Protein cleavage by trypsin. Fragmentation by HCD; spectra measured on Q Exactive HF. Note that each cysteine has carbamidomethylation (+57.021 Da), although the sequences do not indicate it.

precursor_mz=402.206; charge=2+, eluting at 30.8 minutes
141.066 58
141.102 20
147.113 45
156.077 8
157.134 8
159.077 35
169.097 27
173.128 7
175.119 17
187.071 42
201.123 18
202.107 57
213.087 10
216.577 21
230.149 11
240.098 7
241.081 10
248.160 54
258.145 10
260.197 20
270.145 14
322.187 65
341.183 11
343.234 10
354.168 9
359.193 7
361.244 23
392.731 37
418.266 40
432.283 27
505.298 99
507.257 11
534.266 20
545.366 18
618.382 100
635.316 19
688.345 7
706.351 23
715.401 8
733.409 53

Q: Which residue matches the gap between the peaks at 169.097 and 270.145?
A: A difference of 101.048 is observed; it matches threonine (T), residue mass 101.048.

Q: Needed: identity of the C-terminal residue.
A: That is arginine (R).

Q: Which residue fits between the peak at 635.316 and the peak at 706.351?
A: A difference of 71.035 is observed; it matches alanine (A), residue mass 71.037.

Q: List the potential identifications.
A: {"PATPDFR": "98%"}

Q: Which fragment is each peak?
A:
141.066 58 n/a
141.102 20 a2
147.113 45 n/a
156.077 8 n/a
157.134 8 n/a
159.077 35 n/a
169.097 27 b2
173.128 7 n/a
175.119 17 y1
187.071 42 n/a
201.123 18 n/a
202.107 57 n/a
213.087 10 n/a
216.577 21 n/a
230.149 11 n/a
240.098 7 n/a
241.081 10 n/a
248.160 54 n/a
258.145 10 n/a
260.197 20 n/a
270.145 14 b3
322.187 65 y2
341.183 11 n/a
343.234 10 n/a
354.168 9 n/a
359.193 7 n/a
361.244 23 n/a
392.731 37 n/a
418.266 40 n/a
432.283 27 n/a
505.298 99 n/a
507.257 11 n/a
534.266 20 y4
545.366 18 n/a
618.382 100 n/a
635.316 19 y5
688.345 7 y6-H2O
706.351 23 y6
715.401 8 n/a
733.409 53 n/a

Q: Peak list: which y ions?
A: y1, y2, y4, y5 and y6.

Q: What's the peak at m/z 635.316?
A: m/z 635.316: y5, the last 5 residues (TPDFR), charge 1+.